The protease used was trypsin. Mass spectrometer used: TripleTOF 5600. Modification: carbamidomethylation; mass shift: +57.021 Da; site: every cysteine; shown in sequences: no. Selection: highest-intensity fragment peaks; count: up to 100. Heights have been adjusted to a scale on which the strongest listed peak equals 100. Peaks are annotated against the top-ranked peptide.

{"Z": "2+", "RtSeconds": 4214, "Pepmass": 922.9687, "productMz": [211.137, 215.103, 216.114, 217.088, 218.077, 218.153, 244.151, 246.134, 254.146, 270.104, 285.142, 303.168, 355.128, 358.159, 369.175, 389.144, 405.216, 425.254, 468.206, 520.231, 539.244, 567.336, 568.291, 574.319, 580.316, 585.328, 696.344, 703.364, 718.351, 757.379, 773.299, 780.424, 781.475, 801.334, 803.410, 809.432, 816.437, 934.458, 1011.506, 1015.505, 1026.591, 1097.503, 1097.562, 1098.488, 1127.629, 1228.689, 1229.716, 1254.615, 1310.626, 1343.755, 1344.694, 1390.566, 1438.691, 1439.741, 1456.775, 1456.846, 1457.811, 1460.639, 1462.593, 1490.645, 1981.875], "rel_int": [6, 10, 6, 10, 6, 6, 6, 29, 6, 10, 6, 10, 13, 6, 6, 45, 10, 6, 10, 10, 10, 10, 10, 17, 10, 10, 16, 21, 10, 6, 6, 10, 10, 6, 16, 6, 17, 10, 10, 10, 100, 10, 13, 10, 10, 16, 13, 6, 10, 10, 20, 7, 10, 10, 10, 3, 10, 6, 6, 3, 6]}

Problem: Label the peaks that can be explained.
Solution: {"y2": 218.153, "internal LED": 358.159, "b3": 389.144, "y5": 574.319, "y6": 703.364, "b7-18": 801.334, "y7": 816.437, "y9": 1026.591, "y10": 1127.629, "y11": 1228.689, "y13-17": 1439.741, "y13": 1456.775}

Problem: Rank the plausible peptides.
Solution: DLCLDTTPLLEDQIAK [very strong]